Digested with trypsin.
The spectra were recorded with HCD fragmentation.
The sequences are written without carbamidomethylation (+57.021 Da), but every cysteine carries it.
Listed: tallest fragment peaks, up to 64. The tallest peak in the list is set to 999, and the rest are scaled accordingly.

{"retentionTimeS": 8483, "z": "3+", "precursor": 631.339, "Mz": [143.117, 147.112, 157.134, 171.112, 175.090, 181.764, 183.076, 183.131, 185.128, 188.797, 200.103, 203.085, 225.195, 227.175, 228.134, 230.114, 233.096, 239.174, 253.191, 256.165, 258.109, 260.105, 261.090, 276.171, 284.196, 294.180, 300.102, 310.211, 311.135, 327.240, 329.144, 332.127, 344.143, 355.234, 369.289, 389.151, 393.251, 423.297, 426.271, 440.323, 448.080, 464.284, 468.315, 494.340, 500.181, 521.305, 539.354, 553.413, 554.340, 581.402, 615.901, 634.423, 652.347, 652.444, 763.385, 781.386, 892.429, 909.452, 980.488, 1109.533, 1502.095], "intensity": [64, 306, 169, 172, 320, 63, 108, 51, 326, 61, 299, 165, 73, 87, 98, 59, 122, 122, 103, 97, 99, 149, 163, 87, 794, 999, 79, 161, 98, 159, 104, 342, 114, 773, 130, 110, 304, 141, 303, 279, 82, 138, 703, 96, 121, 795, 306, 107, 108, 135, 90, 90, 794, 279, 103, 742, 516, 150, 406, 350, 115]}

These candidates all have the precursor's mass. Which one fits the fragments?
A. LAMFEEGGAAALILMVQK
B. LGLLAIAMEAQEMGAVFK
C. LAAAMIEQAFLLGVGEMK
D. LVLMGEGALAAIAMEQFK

It's B: LGLLAIAMEAQEMGAVFK. Matched b and y ions stand at 2 for A, 15 for B, 3 for C and 2 for D.

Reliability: near certain, 99%
Labelled peaks: 147.112 y1 +K, 294.180 y2 +F, 393.251 y3 +V, 464.284 y4 +A, 521.305 y5 +G, 652.347 y6 +M, 781.386 y7 +E, 909.452 y8 +Q, 980.488 y9 +A, 1109.533 y10 +E, 171.112 b2 +LG, 284.196 b3 +L, 468.315 b5 +LA, 581.402 b6 +I, 652.444 b7 +A, 276.171 y2-H2O, 763.385 y7-H2O, 892.429 y8-NH3, 634.423 b7-H2O, 143.117 a2, 440.323 a5, 157.134 internal-LA-CO, 175.090 internal-AM-CO, 185.128 internal-LA, 200.103 internal-AQ, 203.085 internal-AM, 227.175 internal-LL, 228.134 internal-GAV, 230.114 internal-QE-CO, 233.096 internal-ME-CO, 256.165 internal-AIA, 258.109 internal-QE, 260.105 internal-MGA, 261.090 internal-ME, 311.135 internal-EAQ-H2O, 329.144 internal-EAQ, 332.127 internal-AME, 355.234 internal-GLLA